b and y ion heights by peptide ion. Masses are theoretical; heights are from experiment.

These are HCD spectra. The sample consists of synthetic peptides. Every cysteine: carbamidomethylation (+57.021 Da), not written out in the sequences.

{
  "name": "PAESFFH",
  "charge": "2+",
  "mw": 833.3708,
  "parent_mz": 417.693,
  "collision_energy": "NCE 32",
  "peak_list": [[737.325, 270, "y6"], [666.288, 100, "y5"], [537.246, 140, "y4"], [532.240, 30, "b5"], [450.214, 70, "y3"], [385.172, 70, "b4"], [303.145, 360, "y2"], [298.140, 80, "b3"], [169.097, 200, "b2"], [156.077, 1000, "y1"]]
}

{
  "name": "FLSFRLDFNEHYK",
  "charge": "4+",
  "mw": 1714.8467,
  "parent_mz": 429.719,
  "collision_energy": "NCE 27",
  "peak_list": [[879.472, 10, "b7"], [837.389, 50, "y6"], [728.354, 670, "y11(2+)"], [690.321, 140, "y5"], [684.838, 280, "y10(2+)"], [611.304, 90, "y9(2+)"], [576.278, 120, "y4"], [523.600, 150, "y12(3+)"], [485.905, 1000, "y11(3+)"], [456.895, 50, "y10(3+)"], [447.235, 110, "y3"], [419.198, 150, "y6(2+)"], [345.664, 30, "y5(2+)"], [310.176, 170, "y2"], [261.160, 80, "b2"], [224.121, 30, "y3(2+)"], [147.113, 70, "y1"]]
}

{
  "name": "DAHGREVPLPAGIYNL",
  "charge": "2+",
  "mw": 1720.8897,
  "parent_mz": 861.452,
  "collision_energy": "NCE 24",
  "peak_list": [[1398.774, 20, "y13"], [1313.696, 200, "b13"], [1200.612, 110, "b12"], [1143.591, 160, "b11"], [1072.553, 30, "b10"], [1056.609, 20, "y10"], [975.501, 1000, "b9"], [957.540, 390, "y9"], [862.417, 40, "b8"], [803.939, 80, "y15(2+)"], [795.905, 540, "b15(2+)"], [768.420, 230, "y14(2+)"], [765.364, 810, "b7"], [747.404, 830, "y7"], [738.883, 550, "b14(2+)"], [666.295, 70, "b6"], [657.352, 880, "b13(2+)"], [650.351, 30, "y6"], [600.810, 970, "b12(2+)"], [579.314, 70, "y5"], [572.299, 110, "b11(2+)"], [537.253, 20, "b5"], [536.780, 40, "b10(2+)"], [522.292, 20, "y4"], [488.254, 100, "b9(2+)"], [431.712, 10, "b8(2+)"], [409.208, 260, "y3"], [381.152, 20, "b4"], [324.130, 130, "b3"], [246.145, 180, "y2"]]
}

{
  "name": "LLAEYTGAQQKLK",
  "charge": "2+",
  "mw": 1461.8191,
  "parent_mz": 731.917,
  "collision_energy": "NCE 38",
  "peak_list": [[1349.742, 20, "y12"], [1236.658, 260, "y11"], [1165.621, 130, "y10"], [1036.579, 300, "y9"], [873.515, 430, "y8"], [772.468, 410, "y7"], [715.446, 80, "y6"], [675.375, 20, "y12(2+)"], [644.409, 90, "y5"], [618.833, 40, "y11(2+)"], [583.314, 20, "y10(2+)"], [518.793, 60, "y9(2+)"], [516.350, 140, "y4"], [437.261, 60, "y8(2+)"], [427.255, 60, "b4"], [388.292, 170, "y3"], [386.737, 20, "y7(2+)"], [298.213, 280, "b3"], [260.197, 120, "y2"], [227.175, 1000, "b2"], [147.113, 130, "y1"]]
}

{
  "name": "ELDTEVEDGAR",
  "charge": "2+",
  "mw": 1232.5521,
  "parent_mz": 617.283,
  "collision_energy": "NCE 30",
  "peak_list": [[1104.517, 20, "y10"], [991.433, 870, "y9"], [876.406, 460, "y8"], [775.358, 540, "y7"], [646.315, 1000, "y6"], [588.251, 30, "b5"], [547.247, 740, "y5"], [459.209, 40, "b4"], [438.707, 10, "y8(2+)"], [418.204, 250, "y4"], [358.161, 60, "b3"], [303.178, 400, "y3"], [246.156, 20, "y2"], [243.134, 130, "b2"], [175.119, 60, "y1"]]
}

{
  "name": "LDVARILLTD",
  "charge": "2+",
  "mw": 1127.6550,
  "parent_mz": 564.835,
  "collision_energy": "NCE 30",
  "peak_list": [[1015.578, 167, "y9"], [900.551, 250, "y8"], [894.577, 750, "b8"], [801.483, 250, "y7"], [781.493, 667, "b7"], [668.409, 250, "b6"], [498.316, 83, "b9(2+)"], [348.177, 167, "y3"], [235.092, 1000, "y2"], [229.118, 333, "b2"], [134.045, 250, "y1"]]
}

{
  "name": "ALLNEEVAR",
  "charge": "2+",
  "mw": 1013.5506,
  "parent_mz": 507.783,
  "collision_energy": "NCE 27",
  "peak_list": [[943.521, 10, "y8"], [830.437, 890, "y7"], [717.353, 1000, "y6"], [603.310, 370, "y5"], [541.298, 20, "b5"], [474.267, 270, "y4"], [472.264, 70, "y8(2+)"], [415.722, 300, "y7(2+)"], [412.255, 30, "b4"], [359.180, 30, "y6(2+)"], [345.224, 140, "y3"], [298.213, 130, "b3"], [246.156, 110, "y2"], [185.128, 750, "b2"], [175.119, 60, "y1"]]
}